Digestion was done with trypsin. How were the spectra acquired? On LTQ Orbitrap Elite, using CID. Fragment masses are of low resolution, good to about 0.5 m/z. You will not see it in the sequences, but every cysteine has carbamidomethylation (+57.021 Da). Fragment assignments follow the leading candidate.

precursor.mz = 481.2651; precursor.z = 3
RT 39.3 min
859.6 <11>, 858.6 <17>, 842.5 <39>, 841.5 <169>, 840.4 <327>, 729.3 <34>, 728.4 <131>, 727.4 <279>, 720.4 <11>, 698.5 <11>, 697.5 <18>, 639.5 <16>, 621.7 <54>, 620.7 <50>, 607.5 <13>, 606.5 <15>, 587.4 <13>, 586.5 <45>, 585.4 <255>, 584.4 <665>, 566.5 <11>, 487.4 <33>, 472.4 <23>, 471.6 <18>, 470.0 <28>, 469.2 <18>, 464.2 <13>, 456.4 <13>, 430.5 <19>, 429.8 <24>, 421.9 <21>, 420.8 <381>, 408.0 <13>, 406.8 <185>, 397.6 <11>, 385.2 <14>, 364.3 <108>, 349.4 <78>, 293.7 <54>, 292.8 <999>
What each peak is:
487.4	y4
584.4	y5 +P
292.8	y5^2
349.4	y6^2 +I
621.7	y11^2
429.8	b8^2
727.4	b7-H2O
364.3	b7-H2O^2
840.4	b8-H2O
420.8	b8-H2O^2
585.4	y5 iso1
728.4	b7-H2O iso1
841.5	b8-H2O iso1
Suggested sequence: EAAMRGEIPGLK[Acetyl]K
Certainty: 0.95
Other possibilities: none found
Modified residues: acetylation on K12
Elemental formula: C62H108N18O19S
Share of listed intensity explained: 83%
Backbone bonds with an ion: 4 of 12
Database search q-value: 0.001
Observed mass: 1440.773 Da
Order not shown by the fragments: E1-A2, A3-E7, G10-K13